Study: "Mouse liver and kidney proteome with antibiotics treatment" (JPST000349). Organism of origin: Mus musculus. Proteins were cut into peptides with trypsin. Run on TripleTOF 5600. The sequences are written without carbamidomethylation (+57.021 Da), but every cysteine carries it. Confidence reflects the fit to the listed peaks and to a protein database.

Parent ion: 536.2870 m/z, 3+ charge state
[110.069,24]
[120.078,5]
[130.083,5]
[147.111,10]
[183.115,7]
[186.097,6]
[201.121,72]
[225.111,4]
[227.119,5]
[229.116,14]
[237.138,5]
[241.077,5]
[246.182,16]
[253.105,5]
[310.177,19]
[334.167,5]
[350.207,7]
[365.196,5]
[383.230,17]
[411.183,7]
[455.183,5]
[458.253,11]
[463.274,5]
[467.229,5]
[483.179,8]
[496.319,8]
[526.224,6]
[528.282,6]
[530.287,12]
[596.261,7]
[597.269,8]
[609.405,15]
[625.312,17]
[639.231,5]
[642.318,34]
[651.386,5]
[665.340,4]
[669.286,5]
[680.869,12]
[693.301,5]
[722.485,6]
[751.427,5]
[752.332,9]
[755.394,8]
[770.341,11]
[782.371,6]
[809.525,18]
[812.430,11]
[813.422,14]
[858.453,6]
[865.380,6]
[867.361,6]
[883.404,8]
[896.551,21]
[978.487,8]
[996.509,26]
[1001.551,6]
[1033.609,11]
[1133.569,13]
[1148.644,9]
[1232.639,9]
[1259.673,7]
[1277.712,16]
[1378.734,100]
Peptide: DLTEDHSSLLLHVK
Conf.: confident, 99%
Mass error: +1.8 ppm; Share of listed intensity explained: 48%; Cleavages seen: 10 of 13; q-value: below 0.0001; Order taken from the database: D1-L2, T3-E4, L11-H12
Peak annotations:
1378.73: y12
201.12: a2
110.07: immonium H
896.55: y8
809.53: y7
246.18: y2
609.41: y5
229.12: b2
530.29: precursor-H2O+++
680.87: y12-H2O++
1033.61: y9
147.11: y1
1148.64: y10
496.32: y4
483.18: internal TEDH
1259.67: y11-H2O
867.36: b8-H2O
722.49: y6